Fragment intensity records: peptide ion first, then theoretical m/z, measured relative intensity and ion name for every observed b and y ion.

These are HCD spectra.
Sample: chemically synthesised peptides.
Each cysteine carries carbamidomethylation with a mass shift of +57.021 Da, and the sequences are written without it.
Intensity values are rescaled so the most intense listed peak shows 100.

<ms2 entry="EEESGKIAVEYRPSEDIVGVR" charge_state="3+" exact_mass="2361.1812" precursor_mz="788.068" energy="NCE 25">
<mass_to_charge>175.119 259.092 388.135 543.361 645.844 660.284 696.344 710.365 759.899 773.368 788.386 795.418 851.960 910.421 916.007 944.518 971.516 988.034 1052.555 1072.516 1094.542</mass_to_charge>
<RelativeIntensity>1 1 1 1 3 1 1 1 1 1 100 2 2 1 1 1 1 1 1 1 1</RelativeIntensity>
<ann>"y1" "b2" "b3" "y5" "y11++" "b6" "b12++" "y12++" "y13++" "b7" "b14++" "y14++" "y15++" "b16++" "y16++" "y17++" "y9" "y18++" "y19++" "b10" "b20++"</ann>
</ms2>

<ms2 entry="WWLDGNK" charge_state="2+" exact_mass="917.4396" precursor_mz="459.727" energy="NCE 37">
<mass_to_charge>147.113 261.156 318.177 373.166 433.204 546.288 732.367</mass_to_charge>
<RelativeIntensity>35 37 100 8 69 77 34</RelativeIntensity>
<ann>"y1" "y2" "y3" "b2" "y4" "y5" "y6"</ann>
</ms2>

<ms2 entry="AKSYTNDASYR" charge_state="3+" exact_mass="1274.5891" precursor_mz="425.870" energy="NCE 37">
<mass_to_charge>175.119 200.139 213.111 287.171 338.182 425.214 450.235 496.251 551.282 611.278 665.325 725.321 780.352 826.369</mass_to_charge>
<RelativeIntensity>50 11 2 5 32 100 4 40 2 17 2 3 4 2</RelativeIntensity>
<ann>"y1" "b2" "y3++" "b3" "y2" "y3" "b4" "y4" "b5" "y5" "b6" "y6" "b7" "y7"</ann>
</ms2>

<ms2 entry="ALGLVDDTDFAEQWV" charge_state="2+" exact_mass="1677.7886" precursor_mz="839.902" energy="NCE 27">
<mass_to_charge>242.150 304.166 355.234 454.302 900.431 1047.499 1118.536 1247.579 1375.638</mass_to_charge>
<RelativeIntensity>18 100 20 23 23 37 32 23 60</RelativeIntensity>
<ann>"b3" "y2" "b4" "b5" "b9" "b10" "b11" "b12" "b13"</ann>
</ms2>